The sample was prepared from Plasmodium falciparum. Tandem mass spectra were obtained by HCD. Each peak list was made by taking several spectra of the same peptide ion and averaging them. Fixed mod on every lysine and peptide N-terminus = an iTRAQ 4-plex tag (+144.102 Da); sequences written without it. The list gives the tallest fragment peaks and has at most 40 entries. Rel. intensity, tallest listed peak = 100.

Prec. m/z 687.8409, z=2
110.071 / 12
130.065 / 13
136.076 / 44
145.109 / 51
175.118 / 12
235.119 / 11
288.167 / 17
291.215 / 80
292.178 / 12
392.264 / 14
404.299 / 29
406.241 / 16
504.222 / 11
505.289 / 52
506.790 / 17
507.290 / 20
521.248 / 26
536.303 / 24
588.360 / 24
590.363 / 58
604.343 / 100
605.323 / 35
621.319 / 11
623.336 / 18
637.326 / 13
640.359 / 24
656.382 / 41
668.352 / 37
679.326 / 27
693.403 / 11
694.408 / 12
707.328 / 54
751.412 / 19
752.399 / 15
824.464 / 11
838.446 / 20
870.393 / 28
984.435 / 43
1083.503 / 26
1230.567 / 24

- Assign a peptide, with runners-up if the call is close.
  FVNYWNMTR
Match probability: 99%

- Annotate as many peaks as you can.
  175.12 y1
521.25 y4
707.33 y5
870.39 y6
984.44 y7
1083.50 y8
292.18 b1
505.29 b3
668.35 b4
504.22 y4-NH3
640.36 a4
679.33 prec-NH3 2+
136.08 imm. Y
145.11 cleaved tag